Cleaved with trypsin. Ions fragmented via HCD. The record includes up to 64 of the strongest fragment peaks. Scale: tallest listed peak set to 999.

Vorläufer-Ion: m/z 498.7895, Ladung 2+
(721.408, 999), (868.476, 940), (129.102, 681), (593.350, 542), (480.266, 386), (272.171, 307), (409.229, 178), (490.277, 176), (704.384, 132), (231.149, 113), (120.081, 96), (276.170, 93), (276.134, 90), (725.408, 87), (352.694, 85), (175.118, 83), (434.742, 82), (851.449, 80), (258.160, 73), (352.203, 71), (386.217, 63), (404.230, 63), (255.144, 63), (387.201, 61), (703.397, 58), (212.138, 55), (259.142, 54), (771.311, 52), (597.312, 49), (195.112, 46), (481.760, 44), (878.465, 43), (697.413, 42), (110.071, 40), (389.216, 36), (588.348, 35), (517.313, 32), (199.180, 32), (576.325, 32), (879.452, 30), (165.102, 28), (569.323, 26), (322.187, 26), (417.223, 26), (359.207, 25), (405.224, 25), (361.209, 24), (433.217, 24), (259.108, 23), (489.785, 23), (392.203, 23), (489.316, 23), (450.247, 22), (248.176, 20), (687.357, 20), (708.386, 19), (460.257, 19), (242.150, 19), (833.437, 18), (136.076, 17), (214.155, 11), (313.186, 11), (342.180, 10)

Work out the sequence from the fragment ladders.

A precursor at m/z 498.7895 with charge 2+ means a neutral mass of 995.564 Da.

y ladder as read from the C-terminus, with water plus a proton (19.018) as the base:
y1 175.118: +156.100 = R
y2 272.171: +97.053 = P
y3 409.229: +137.058 = H
y4 480.266: +71.037 = A
y5 593.350: +113.084 = L/I
y6 721.408: +128.058 = Q
y7 868.476: +147.068 = F
What is left from the last y ion to MH+: 128.10 = K

Reading from the N-terminal end, the b series starts at a proton (1.007):
b2 276.170: +275.163 = a gap (could be F + K, in either order)
b3 404.230: +128.060 = Q
b4 517.313: +113.083 = L/I
b5 588.348: +71.035 = A
b6 725.408: +137.060 = H
From the last b ion up to MH+ less water: 253.15 = a gap (could be P + R, in either order)

Peptide: KFQLAHPR | calculated mass: 995.566 Da. Telling L from I takes more than these masses.

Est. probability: 99%
Peak annotations: 175.12 -> y1, 272.17 -> y2, 409.23 -> y3, 480.27 -> y4, 593.35 -> y5, 721.41 -> y6, 361.21 -> y6²⁺, 868.48 -> y7, 434.74 -> y7²⁺, 276.17 -> b2, 404.23 -> b3, 517.31 -> b4, 588.35 -> b5, 725.41 -> b6, 255.14 -> y2-NH3, 392.20 -> y3-NH3, 576.33 -> y5-NH3, 704.38 -> y6-NH3, 352.69 -> y6-NH3²⁺, 851.45 -> y7-NH3, 258.16 -> b2-H2O, 259.14 -> b2-NH3, 386.22 -> b3-H2O, 387.20 -> b3-NH3, 708.39 -> b6-NH3, 248.18 -> a2, 489.32 -> a4, 697.41 -> a6, 489.79 -> parent-H2O²⁺, 490.28 -> parent-NH3²⁺, 214.16 -> int. QL-CO, 242.15 -> int. QL, 276.13 -> int. FQ, 313.19 -> int. QLA, 322.19 -> int. LAH, 389.22 -> int. FQL, 450.25 -> int. QLAH, 460.26 -> int. FQLA, 110.07 -> Imm-H, 120.08 -> Imm-F